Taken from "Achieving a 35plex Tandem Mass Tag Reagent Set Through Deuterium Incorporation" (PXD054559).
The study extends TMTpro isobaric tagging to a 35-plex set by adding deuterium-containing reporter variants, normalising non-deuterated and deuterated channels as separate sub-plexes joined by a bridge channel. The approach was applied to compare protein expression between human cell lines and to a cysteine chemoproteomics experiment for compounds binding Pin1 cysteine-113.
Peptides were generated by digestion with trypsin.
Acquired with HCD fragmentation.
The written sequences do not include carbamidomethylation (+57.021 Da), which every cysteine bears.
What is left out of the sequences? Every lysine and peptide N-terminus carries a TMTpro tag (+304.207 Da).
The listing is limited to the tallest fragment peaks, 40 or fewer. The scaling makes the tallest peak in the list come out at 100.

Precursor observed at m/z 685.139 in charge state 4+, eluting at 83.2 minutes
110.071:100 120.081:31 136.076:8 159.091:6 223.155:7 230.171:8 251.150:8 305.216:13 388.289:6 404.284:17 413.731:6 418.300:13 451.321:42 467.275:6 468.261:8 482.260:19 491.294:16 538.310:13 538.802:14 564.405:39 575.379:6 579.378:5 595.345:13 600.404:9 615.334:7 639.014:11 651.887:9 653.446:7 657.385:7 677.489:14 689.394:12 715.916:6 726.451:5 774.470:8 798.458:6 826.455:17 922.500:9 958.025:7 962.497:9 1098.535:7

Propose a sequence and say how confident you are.
- WPTHHLLIQCFADHILK: confident, 99%

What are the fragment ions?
[(110.071, "imm(H)"), (120.081, "imm(F)"), (159.091, "imm(W)"), (223.155, "internal HL-CO"), (251.150, "internal HL"), (305.216, "tag ion"), (413.731, "b4++"), (451.321, "y1+"), (482.260, "b5++"), (491.294, "b1+"), (538.802, "b6++"), (564.405, "y2+"), (595.345, "b7++"), (651.887, "b8++"), (677.489, "y3+"), (689.394, "b3+"), (715.916, "b9++"), (798.458, "a4+"), (826.455, "b4+"), (962.497, "b13++")]

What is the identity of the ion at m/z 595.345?
mz=595.345; ion=b7++; description=the first 7 residues (WPTHHLL), charge 2+

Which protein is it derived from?
Ferrochelatase, mitochondrial (FECH, P22830), residues 227 to 243.